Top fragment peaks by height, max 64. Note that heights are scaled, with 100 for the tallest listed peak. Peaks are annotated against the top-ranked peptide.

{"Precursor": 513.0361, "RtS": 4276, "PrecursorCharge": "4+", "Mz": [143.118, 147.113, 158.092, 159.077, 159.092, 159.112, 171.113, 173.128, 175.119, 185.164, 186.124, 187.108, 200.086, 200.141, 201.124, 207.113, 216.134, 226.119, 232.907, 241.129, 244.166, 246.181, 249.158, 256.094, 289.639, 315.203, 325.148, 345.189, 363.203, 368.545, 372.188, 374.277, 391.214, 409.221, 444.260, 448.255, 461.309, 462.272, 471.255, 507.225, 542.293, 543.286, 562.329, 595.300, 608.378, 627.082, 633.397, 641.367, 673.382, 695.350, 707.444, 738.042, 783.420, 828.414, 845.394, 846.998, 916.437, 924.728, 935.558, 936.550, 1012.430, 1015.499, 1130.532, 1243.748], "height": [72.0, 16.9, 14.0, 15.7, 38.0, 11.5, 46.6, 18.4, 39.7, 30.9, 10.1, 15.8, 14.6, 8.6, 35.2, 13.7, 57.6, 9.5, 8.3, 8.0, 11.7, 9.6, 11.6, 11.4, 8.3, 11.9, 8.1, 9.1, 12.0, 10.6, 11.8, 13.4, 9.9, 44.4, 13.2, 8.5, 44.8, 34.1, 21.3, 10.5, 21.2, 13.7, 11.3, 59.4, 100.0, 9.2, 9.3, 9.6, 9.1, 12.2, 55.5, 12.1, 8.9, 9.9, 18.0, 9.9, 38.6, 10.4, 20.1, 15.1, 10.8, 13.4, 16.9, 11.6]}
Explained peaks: {"147.113": "y1 +K", "246.181": "y2 +V", "374.277": "y3 +K", "461.309": "y4 +S", "608.378": "y5 +F", "707.444": "y6 +V", "935.558": "y8 +DI", "171.113": "b2 +VA", "471.255": "b5 +DGK", "542.293": "b6 +A", "641.367": "b7 +V", "1015.499": "b11", "325.148": "b4-H2O", "391.214": "b9-H2O^2", "143.118": "a2", "315.203": "int(SKV)", "363.203": "int(FSK)", "372.188": "int(ADGK)", "462.272": "int(VFSK)"}
Peptide: VADGKAVTGTDVDIVFSKVK
Est. probability: 0.99
Monoisotopic mass: 2048.1154 Da
Precursor mass error: -0.0 ppm
Bond coverage: 12 of 19
From protein: Tubulin polymerization-promoting protein family member 3 (TPPP3, A0A9L0T629)
Protein's organism: Equus caballus
Measured neutral mass: 2048.115 Da

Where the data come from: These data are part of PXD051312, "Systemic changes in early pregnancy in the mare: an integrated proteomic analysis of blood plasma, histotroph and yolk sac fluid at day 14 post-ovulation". Material from Equus caballus was analysed. The protease here was trypsin. The fragmentation method was HCD.